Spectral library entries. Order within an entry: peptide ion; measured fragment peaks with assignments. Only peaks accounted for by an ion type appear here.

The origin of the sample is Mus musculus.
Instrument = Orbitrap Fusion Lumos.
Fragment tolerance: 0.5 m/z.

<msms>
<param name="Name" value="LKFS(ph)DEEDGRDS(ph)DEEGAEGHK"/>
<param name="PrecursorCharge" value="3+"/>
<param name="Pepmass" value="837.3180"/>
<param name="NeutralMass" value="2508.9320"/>
<m_z>129.1 147.1 195.1 225.1 242.2 266.1 284.0 323.2 341.2 389.2 541.3 598.3 727.3 734.3 807.1 936.4 1086.1</m_z>
<abundance>1000 101 129 87 102 60 104 67 148 84 68 97 98 159 88 101 119</abundance>
<ion>"y1-H2O" "y1" "b3++" "b2-NH3" "b2" "y2-H2O" "y2" "y3-H2O" "y3" "b3" "y5" "y6" "y7" "y13++" "y15-H3PO4++" "b16-H3PO4++" "y19-H3PO4++"</ion>
</msms>
Probability correct: 99%